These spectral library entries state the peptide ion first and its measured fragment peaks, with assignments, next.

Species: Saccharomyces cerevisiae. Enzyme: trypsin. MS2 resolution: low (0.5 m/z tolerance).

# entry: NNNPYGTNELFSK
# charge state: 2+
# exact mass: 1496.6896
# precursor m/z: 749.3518
       M/Z  Abundance Annotation
    229.14       39.1         b2
    301.23       16.2
    326.15       16.1     b3-NH3
    343.18       63.8         b3
    354.22        9.1
    381.25       29.7         y3
    401.26       18.4
    494.33       13.3         y4
    505.32       10.4
    533.31       16.0
    578.33       29.7      y10^2
    578.83       11.5
    579.33        9.0
    603.29        9.6         b5
    609.82       10.8
    626.84        9.1
    627.33       14.0
    629.35        8.8
    635.35        9.5      y11^2
    635.85       33.4
    636.35       15.9
    663.32       13.2
    723.36       12.4
    732.36       15.0
    732.87       12.8
    737.42       13.1         y6
    738.42       12.8
    740.39       11.5 prec-H2O^2
    740.88       35.9
    741.40      100.0
    741.91       26.4
    742.40       21.8
    742.90        9.5
    776.40       14.4
    895.49       19.2         y8
    896.49       26.0
   1058.54       10.6         y9
   1155.60       16.0        y10
   1156.60        9.5    y10 M+1
   1157.61       10.6
Conf.: very high